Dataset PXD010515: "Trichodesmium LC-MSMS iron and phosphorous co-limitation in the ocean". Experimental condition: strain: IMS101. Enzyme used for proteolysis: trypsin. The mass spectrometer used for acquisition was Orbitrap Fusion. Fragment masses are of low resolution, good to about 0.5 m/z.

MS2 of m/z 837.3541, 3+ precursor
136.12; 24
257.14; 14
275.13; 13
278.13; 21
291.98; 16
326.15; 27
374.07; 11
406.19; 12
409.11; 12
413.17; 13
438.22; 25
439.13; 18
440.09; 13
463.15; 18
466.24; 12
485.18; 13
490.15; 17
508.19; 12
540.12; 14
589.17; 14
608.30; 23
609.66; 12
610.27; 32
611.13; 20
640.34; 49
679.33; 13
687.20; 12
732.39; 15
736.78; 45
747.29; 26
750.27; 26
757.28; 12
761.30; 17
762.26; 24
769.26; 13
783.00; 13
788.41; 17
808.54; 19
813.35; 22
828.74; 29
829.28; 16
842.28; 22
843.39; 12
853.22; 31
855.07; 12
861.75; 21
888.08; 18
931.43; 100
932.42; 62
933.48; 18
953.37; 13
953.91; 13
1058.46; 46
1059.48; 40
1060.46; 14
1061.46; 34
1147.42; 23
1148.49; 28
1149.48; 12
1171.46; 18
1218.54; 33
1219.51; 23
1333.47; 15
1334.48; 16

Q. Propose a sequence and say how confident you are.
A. YNQTVFTC[Carbamidomethyl]YDASEPSHFC[Carbamidomethyl]QR [0.99]

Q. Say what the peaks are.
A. 463.15 [y3]; 610.27 [y4]; 747.29 [y5]; 931.43 [y7]; 466.24 [y7(2+)]; 1060.46 [y8]; 1147.42 [y9]; 1218.54 [y10]; 609.66 [y10(2+)]; 1333.47 [y11]; 828.74 [y13(2+)]; 953.37 [y15(2+)]; 278.13 [b2]; 406.19 [b3]; 490.15 [b4-NH3]; 136.12 [imm(Y)]; 932.42 [y7 13C]; 1219.51 [y10 13C]; 1334.48 [y11 13C]